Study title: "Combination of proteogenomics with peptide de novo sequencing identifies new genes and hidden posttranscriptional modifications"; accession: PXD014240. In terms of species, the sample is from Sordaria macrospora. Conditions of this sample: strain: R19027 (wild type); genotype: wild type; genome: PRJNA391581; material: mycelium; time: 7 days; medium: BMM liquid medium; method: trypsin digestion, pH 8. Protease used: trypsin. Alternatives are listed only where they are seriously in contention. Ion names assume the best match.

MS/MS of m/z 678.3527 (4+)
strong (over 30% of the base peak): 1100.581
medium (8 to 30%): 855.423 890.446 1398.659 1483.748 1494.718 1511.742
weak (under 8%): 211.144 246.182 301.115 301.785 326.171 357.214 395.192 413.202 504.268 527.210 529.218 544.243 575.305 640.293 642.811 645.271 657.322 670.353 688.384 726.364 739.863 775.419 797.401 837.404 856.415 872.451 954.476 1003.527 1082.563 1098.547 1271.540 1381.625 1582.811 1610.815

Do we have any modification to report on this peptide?
No modification to report.

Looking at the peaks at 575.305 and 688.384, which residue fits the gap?
Observed 113.079, residue mass 113.084, matched to leucine or isoleucine (L/I).

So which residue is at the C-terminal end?
The residue is lysine (K).

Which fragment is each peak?
1100.581 is y10 | 1398.659 is b13 | 890.446 is y8 | 1511.742 is b14 | 1494.718 is b14-NH3 | 855.423 is b8 | 1483.748 is a14 | 1381.625 is b13-NH3 | 1003.527 is y9 | 575.305 is y5 | 1610.815 is b15 | 775.419 is y7 | 326.171 is internal PID | 1082.563 is y10-H2O | 357.214 is b3 | 670.353 is b6 | 211.144 is internal PI | 246.182 is y2 | 504.268 is y4 | 1098.547 is b10 | 1582.811 is a15 | 688.384 is y6 | 301.115 is internal DQG | 642.811 is b12^2+ | 797.401 is b15-NH3^2+ | 413.202 is internal PIDS

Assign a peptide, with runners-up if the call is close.
KLDQGQGQKDEGNLVPIDSLAEEVK, very high